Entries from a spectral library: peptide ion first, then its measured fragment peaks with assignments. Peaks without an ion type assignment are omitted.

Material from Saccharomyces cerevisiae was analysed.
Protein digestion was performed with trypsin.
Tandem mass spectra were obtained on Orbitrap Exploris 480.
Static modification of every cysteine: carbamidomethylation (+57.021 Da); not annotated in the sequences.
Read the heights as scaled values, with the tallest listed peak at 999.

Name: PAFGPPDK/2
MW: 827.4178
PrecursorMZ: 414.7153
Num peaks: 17
120.081 451 F immonium
129.102 813 y(1)-H2O
130.086 264 y(1)-NH3
141.102 999 a(2)
147.112 369 y(1)
169.097 644 b(2)
310.141 160 PPD internal
359.190 169 y(3)
367.161 131 GPPD internal
373.190 136 b(4)
405.717 153 prec-H2O(2+)
438.235 103 y(4)-H2O
456.245 524 y(4)
470.243 98 b(5)
513.264 485 y(5)
660.333 753 y(6)
731.375 723 y(7)
Estimated probability: 0.99

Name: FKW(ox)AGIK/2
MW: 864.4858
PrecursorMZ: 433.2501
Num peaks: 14
120.081 527 F immonium
129.102 999 y(1)-H2O
130.086 160 y(1)-NH3
147.113 195 y(1)
276.171 50 b(2)
317.218 79 y(3)
351.201 55 y(6)-NH3(2+)
359.718 69 y(6)(2+)
388.256 128 y(4)
444.227 67 W(ox)AGI internal
573.304 83 y(5)-NH3
590.330 341 y(5)
606.300 34 b(5)
718.425 176 y(6)
Estimated probability: 0.90

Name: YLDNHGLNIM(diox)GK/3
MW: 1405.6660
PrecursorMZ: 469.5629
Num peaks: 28
110.071 136 H immonium
129.102 215 y(1)-H2O
130.087 53 y(1)-NH3
136.076 999 Y immonium
147.113 80 y(1)
186.124 35 y(2)-H2O
187.109 14 y(2)-NH3
201.123 15 LD-CO internal
204.134 115 y(2)
229.120 20 LD internal
249.160 180 a(2)
252.109 19 NH internal
277.155 20 b(2)
285.156 30 GLN internal
367.169 155 y(3)
424.156 18 DNHG internal
451.231 153 y(8)(2+)
480.243 38 y(4)
499.741 29 y(9)-NH3(2+)
557.256 53 y(10)-NH3(2+)
565.766 168 y(10)(2+)
577.267 17 y(5)-NH3
594.289 84 y(5)
613.795 58 y(11)-NH3(2+)
622.310 157 y(11)(2+)
707.377 45 y(6)
764.391 240 y(7)
901.458 41 y(8)
Estimated probability: 0.90